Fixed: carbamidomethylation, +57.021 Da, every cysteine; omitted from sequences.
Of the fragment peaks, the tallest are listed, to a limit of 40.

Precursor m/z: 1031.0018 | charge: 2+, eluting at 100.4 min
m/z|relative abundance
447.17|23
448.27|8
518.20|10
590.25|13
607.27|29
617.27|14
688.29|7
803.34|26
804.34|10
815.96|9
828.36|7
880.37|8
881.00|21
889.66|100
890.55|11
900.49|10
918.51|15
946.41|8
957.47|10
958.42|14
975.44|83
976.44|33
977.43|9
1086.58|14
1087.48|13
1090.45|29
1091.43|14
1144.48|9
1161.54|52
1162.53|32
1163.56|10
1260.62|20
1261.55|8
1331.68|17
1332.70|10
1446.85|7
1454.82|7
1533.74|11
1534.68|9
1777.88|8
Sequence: LGIPFSDAVADGPTICKGNE
Chance of being right: 99%
Not ruled out: none
Mods: only the fixed ones | Chemical formula: C89H141N23O31S | Theoretical neutral mass: 2059.9885 Da | Precursor mass error: +0.3 ppm | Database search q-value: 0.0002 | Organism: Schizosaccharomyces pombe | Stretches of unproven order: L1-G2, P4-F5, P13-I15, K17-E20
Fragment assignments:
y17++ 889.66
y9 975.44
y11 1161.54
y9 isotope 976.44
y11 isotope 1162.53
y10 1090.45
y5 607.27
y7-H2O 803.34
y4 447.17
y12 1260.62
y13 1331.68
y8 918.51
y10 isotope 1091.43
y9-NH3 958.42
b11 1086.58
y5-NH3 590.25
y15 1533.74
y13 isotope 1332.70
y9-H2O or b19++ 957.47
b9 900.49
y15 isotope 1534.68
y11-NH3 1144.48
y17 1777.88
y12 isotope 1261.55
y4 isotope 448.27
y18++ 946.41
y17-H2O++ 880.37
b15 1454.82
y14 1446.85

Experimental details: Sample organism: Schizosaccharomyces pombe OY26. The study compares proteases alternative to trypsin (elastase, AspN, GluC, chymotrypsin, proteinase K), alone or in sequential digestion with trypsin, for protein identification and sequence coverage in fission yeast whole cell lysates. The runs deposited here are replicate digests of one lysate with AspN or GluC. Sample conditions: strain: oy26; material: whole cell lysate; extract: in-gel digest with GluC. The protease used was Glu-C. Spectra were acquired by CID fragmentation; the instrument was LTQ Orbitrap Elite. Low-resolution MS/MS; allow 0.5 m/z on fragment masses.